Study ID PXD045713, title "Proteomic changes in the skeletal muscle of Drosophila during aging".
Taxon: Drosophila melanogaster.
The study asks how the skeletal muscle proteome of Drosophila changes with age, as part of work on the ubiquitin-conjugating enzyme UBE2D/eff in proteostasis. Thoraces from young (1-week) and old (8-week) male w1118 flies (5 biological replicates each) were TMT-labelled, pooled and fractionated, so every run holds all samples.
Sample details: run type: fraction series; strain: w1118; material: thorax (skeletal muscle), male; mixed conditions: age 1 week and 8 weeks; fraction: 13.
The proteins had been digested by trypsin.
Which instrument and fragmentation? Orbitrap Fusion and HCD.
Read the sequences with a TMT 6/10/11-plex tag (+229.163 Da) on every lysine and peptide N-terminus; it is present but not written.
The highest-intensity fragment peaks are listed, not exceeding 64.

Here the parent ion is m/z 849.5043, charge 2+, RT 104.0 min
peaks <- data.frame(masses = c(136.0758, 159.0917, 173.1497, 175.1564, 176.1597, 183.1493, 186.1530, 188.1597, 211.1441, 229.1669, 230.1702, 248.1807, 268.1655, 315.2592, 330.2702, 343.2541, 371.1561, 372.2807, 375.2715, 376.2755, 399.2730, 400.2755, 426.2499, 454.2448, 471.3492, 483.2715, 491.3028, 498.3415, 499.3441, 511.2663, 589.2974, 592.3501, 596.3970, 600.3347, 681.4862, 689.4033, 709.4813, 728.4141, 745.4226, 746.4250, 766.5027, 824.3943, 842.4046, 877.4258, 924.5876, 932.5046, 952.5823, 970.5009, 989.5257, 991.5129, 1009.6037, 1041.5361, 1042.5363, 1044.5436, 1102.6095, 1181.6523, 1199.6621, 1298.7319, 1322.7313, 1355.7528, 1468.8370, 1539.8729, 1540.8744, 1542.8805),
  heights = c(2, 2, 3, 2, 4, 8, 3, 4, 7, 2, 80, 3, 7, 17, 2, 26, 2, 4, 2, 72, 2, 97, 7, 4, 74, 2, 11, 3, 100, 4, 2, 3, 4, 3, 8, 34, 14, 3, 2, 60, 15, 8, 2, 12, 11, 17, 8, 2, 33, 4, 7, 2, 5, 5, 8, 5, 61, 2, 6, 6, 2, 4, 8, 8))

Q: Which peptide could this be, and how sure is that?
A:
1. LGVPLGWGPTDK (0.99)

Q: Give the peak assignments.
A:
- imm W, 159.0917
- int(PL-CO), 183.1493
- int(PL), 211.1441
- tag ion, 230.1702
- int(PLG), 268.1655
- a1+, 315.2592
- b1+, 343.2541
- int(GPTD), 371.1561
- a2+, 372.2807
- y1+, 376.2755
- b2+, 400.2755
- int(PLGW), 454.2448
- a3+, 471.3492
- y2+, 491.3028
- b3+, 499.3441
- int(PLGWG), 511.2663
- y3+, 592.3501
- b4+, 596.3970
- y9++, 600.3347
- a5+, 681.4862
- y4+, 689.4033
- b5+, 709.4813
- y5-H2O+, 728.4141
- y5+, 746.4250
- b6+, 766.5027
- a7+, 924.5876
- y6+, 932.5046
- b7+, 952.5823
- y7+, 989.5257
- b8+, 1009.6037
- y8+, 1102.6095
- y9-H2O+, 1181.6523
- y9+, 1199.6621
- y10+, 1298.7319
- b11+, 1322.7313
- y11+, 1355.7528

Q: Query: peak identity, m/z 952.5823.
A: mz=952.5823; ion=b7+; description=the first 7 residues (LGVPLGW), charge 1+

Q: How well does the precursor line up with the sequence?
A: Theory gives m/z 849.5032; the error is then +1.3 ppm.

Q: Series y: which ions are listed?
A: y1, y2, y3, y4, y5, y6, y7, y8, y9, y10 and y11.

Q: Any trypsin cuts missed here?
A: Zero.